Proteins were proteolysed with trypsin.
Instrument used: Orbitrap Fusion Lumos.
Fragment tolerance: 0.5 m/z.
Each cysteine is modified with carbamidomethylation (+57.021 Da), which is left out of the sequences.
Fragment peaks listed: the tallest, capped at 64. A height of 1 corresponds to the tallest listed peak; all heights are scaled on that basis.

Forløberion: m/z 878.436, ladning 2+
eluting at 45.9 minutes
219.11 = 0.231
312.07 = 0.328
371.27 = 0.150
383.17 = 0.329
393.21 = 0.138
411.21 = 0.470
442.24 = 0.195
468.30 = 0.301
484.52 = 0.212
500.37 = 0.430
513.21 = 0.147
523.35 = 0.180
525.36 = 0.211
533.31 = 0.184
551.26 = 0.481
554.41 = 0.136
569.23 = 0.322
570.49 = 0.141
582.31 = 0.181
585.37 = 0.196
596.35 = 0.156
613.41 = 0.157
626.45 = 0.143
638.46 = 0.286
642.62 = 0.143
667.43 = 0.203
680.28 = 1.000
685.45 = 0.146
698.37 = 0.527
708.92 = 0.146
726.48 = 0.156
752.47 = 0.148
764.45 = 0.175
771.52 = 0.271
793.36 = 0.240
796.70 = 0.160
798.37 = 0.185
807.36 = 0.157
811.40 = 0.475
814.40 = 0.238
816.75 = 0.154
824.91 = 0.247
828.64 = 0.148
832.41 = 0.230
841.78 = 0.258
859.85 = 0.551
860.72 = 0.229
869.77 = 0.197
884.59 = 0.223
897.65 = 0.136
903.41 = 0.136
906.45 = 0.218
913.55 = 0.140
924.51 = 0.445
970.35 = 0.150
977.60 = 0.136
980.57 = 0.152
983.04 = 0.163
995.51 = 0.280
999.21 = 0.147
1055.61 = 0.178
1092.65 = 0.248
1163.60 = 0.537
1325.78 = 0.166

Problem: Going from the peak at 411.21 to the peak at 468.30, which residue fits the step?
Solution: A residue mass of 57.02, that of glycine (G), matches the observed gap of 57.09.

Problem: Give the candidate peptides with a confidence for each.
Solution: [-17.0265]-QAEVGTEIIADAIAATAE, 99%

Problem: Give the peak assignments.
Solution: 219.11: y2, 312.07: b3, 383.17: a4, 393.21: b4-H2O, 411.21: b4, 468.30: b5, 551.26: b6-H2O, 569.23: b6, 680.28: b7-H2O, 698.37: b7, 793.36: b8-H2O, 811.40: b8, 814.40: y9-H2O, 832.41: y9, 906.45: b9-H2O, 924.51: b9, 977.60: b10-H2O, 995.51: b10, 1163.60: b12-H2O

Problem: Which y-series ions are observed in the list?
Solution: y2 and y9.

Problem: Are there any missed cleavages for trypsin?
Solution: Missed cleavages: none.

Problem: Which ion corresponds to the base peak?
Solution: The ion at m/z 680.28 is b7-H2O, corresponding to the first 7 residues (QAEVGTE), charge 1+ after loss of water.

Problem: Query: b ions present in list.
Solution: b3, b4, b5, b6, b7, b8, b9 and b10.